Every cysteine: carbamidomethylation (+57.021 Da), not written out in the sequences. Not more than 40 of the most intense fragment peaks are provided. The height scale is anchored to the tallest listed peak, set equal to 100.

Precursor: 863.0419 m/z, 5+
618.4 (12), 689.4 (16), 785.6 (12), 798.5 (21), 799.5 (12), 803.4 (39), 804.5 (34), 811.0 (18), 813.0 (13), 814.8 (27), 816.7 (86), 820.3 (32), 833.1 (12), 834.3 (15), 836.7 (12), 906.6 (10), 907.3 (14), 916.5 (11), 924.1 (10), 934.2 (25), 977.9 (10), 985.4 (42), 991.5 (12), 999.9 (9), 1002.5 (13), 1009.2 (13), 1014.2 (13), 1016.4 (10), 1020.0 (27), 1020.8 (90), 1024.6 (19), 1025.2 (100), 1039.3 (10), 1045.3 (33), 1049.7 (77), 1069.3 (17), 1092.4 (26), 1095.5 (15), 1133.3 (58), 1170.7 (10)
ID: DFVSLHVPASPETKNMISSKEFAAMKEGSYLINASRGTVV - toss-up
Assignments:
618.4 12 y6
689.4 16 y7
785.6 12 ?
798.5 21 b7
799.5 12 b7 iso1
803.4 39 y8
804.5 34 ?
811.0 18 ?
813.0 13 ?
814.8 27 ?
816.7 86 ?
820.3 32 ?
833.1 12 ?
834.3 15 ?
836.7 12 ?
906.6 10 ?
907.3 14 ?
916.5 11 y9
924.1 10 ?
934.2 25 b17 2+ or y18 2+
977.9 10 ?
985.4 42 ?
991.5 12 ?
999.9 9 ?
1002.5 13 ?
1009.2 13 ?
1014.2 13 ?
1016.4 10 ?
1020.0 27 ?
1020.8 90 ?
1024.6 19 ?
1025.2 100 ?
1039.3 10 ?
1045.3 33 ?
1049.7 77 ?
1069.3 17 ?
1092.4 26 ?
1095.5 15 ?
1133.3 58 ?
1170.7 10 ?

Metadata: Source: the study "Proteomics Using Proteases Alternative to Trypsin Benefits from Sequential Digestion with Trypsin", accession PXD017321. The sample was obtained from Schizosaccharomyces pombe OY26. Experimental condition: strain: oy26; material: whole cell lysate; extract: in-gel digest with AspN. Protein cleavage by Asp-N. Note that the data were acquired on LTQ Orbitrap Elite with CID fragmentation. MS2 resolution: low (0.5 m/z tolerance).